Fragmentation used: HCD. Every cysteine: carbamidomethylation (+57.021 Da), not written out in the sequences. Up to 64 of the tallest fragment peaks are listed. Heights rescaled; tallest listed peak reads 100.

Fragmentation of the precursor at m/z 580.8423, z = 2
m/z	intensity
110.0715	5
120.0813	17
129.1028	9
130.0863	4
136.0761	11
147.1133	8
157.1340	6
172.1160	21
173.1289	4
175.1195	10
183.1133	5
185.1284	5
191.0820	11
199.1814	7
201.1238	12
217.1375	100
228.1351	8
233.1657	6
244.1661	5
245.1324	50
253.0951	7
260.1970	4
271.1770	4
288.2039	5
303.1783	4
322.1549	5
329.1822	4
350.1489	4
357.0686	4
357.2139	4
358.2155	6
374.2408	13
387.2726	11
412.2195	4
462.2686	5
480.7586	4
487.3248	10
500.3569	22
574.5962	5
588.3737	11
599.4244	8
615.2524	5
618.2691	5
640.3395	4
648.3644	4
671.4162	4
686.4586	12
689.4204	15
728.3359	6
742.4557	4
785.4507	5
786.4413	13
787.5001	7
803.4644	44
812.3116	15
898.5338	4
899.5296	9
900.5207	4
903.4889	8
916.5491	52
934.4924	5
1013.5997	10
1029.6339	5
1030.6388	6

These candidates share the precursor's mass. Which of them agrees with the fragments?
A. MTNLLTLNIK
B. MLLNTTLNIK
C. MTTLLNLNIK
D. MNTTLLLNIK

(B)
b and y ions that find a matching peak: 6 for A, 11 for B, 5 for C and 5 for D.

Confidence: 0.99
Fragment matches:
217.1375 a2
916.5491 y8
245.1324 b2
803.4644 y7
689.4204 y6
786.4413 y7-NH3
374.2408 y3
588.3737 y5
487.3248 y4
129.1028 y1-H2O
899.5296 y8-NH3
147.1133 y1
228.1351 LN internal
358.2155 b3
1030.6388 y9 iso1
785.4507 y7-H2O
1029.6339 y9
260.1970 y2
329.1822 LNT internal
671.4162 y6-H2O
898.5338 y8-H2O
357.2139 y3-NH3
130.0863 y1-NH3